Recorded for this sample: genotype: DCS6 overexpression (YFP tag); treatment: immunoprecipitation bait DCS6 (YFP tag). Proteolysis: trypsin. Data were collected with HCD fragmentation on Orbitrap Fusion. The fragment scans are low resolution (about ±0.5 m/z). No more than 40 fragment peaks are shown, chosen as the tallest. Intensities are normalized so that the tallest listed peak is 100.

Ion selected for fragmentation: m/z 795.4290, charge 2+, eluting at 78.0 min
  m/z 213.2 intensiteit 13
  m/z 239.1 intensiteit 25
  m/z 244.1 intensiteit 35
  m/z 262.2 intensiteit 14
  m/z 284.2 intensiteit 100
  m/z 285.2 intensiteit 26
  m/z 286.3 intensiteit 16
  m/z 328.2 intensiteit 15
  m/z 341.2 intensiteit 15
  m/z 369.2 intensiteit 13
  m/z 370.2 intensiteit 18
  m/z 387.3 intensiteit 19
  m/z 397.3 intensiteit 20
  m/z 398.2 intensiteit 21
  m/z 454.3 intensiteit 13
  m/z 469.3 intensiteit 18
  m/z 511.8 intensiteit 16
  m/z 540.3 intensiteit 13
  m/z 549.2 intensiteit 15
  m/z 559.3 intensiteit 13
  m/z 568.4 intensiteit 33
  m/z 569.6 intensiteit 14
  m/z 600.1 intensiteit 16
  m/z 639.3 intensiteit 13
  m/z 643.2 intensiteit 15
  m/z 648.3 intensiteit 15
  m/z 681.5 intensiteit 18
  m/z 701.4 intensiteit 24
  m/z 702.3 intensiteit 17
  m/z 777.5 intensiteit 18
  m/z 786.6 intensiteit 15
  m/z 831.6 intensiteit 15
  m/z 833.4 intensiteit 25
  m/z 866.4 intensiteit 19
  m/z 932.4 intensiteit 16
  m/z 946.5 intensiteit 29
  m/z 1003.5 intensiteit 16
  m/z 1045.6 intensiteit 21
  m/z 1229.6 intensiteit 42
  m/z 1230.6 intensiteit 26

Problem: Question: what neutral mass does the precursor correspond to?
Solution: In daltons, 1588.843, from (m/z − 1.00728) × 2.

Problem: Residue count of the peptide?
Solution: Peptide length = 17 residues.

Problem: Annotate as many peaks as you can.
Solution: 262.2: y3; 284.2: b3; 397.3: b4; 454.3: b5; 568.4: b7; 681.5: b8; 866.4: b10; 1229.6: b13; 244.1: y3-H2O; 559.3: y6-H2O; 369.2: a4; 540.3: a7; 786.6: precursor-H2O 2+; 569.6: b7 iso1; 1230.6: b13 iso1

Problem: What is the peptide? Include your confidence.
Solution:
1) ALVIGGGIANFTDVAAT 99%

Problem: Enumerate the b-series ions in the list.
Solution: b3, b4, b5, b7, b8, b10 and b13.

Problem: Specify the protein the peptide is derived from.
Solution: ATP-citrate synthase alpha chain protein 1 (ACLA-1, Q9SGY2), residues 334 to 350; it is shared, with other genes numbering 3.

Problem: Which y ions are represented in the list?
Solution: y3.

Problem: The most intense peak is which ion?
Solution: At m/z 284.2 the ion is b3, which denotes the first 3 residues (ALV), charge 1+.